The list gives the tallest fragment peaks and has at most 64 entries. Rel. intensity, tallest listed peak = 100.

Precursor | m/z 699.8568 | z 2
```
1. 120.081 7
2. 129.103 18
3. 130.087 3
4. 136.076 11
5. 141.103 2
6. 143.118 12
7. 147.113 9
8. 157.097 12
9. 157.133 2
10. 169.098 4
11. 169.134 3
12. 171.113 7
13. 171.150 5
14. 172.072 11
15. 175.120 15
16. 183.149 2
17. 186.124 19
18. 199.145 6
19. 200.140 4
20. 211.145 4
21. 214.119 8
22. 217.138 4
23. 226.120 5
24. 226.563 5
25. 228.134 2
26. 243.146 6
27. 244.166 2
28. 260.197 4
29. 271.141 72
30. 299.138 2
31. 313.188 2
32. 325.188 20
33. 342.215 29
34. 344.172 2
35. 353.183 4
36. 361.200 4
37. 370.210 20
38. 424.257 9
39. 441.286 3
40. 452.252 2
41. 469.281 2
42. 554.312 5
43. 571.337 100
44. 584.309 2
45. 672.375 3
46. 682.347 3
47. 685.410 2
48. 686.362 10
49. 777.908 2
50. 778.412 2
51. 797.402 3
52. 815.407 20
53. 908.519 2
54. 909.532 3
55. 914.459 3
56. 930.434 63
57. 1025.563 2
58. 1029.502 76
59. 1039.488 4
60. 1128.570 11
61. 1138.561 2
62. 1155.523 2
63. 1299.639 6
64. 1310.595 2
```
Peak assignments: y1 (175.120) | y2 (361.200) | y4 (571.337) | y5 (686.362) | y6 (815.407) | y7 (930.434) | y8 (1029.502) | y9 (1128.570) | y11 (1299.639) | b2 (157.097) | b3 (271.141) | b4 (370.210) | b5 (469.281) | b6 (584.309) | y2-NH3 (344.172) | y4-NH3 (554.312) | y6-H2O (797.402) | b4-NH3 (353.183) | b5-NH3 (452.252) | a2 (129.103) | a3 (243.146) | a4 (342.215) | a5 (441.286) | int VV-CO (171.150) | int GN (172.072) | int PL-CO (183.149) | int NV-CO (186.124) | int VV (199.145) | int PL (211.145) | int NV (214.119) | int NVV (313.188)
Likeliest peptide: VGNVVDEDPLWR
P(correct): 99%
Other candidates: none in contention
PTMs: none
Formula: C62H95N17O20
Monoisotopic mass: 1397.6939 Da
Precursor error: +3.7 ppm
Share of listed intensity explained: 78%
Source protein: Rad50/SbcC-type AAA domain-containing protein (Ferpe_1043, H9UCA7)
Order not fixed by the main ion series: P9-L10

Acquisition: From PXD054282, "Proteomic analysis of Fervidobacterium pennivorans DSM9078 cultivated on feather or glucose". Sample species: Fervidobacterium pennivorans DSM 9078. Conditions of this sample: strain: DSM 9078; genome: CP003260. Protein digestion was performed with trypsin. Acquisition instrument: Orbitrap Exploris 480.